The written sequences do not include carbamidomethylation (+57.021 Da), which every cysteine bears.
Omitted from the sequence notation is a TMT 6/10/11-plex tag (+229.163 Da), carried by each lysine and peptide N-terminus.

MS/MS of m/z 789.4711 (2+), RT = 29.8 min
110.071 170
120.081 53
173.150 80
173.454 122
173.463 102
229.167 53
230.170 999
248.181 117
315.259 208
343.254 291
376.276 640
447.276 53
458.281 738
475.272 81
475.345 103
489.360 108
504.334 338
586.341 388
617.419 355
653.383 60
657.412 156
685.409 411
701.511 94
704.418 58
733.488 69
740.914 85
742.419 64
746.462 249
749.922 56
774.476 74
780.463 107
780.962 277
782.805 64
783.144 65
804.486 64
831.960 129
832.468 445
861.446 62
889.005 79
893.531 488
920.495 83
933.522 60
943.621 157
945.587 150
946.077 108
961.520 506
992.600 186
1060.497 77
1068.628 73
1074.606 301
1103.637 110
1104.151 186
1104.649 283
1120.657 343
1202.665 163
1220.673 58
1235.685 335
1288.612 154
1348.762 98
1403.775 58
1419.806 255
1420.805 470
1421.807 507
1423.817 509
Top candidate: IDQVFEIQK, high, 99%
Modified residues: only the fixed ones | Chemical formula: C67[13C]8H122N14[15N]2O20 | Calculated monoisotopic mass: 1576.9230 Da | Mass error: +2.9 ppm | Matched intensity: 58% | Bonds covered: 8 of 8 | Source protein: Hydrocephalus-inducing protein homolog (HYDIN, Q4G0P3) | Location: 2688-2696
Peak annotations: 230.17 = tag ion, 458.28 = b2, 376.28 = y1, 961.52 = b6, 893.53 = y5, 685.41 = b4, 586.34 = b3, 617.42 = y3, 1120.66 = y7, 504.33 = y2, 1235.69 = y8, 1074.61 = b7, 343.25 = b1, 780.96 = p-NH3++, 746.46 = y4, 315.26 = a1, 992.60 = y6, 1202.67 = b8, 657.41 = a4, 1103.64 = y7-NH3, 780.46 = p-H2O++, 933.52 = a6, 120.08 = immonium F

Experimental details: The sample material stems from Homo sapiens. Sample conditions: material: sperm from semen; clinical group: normal. Cleaved with trypsin. Acquisition: HCD on Orbitrap Fusion.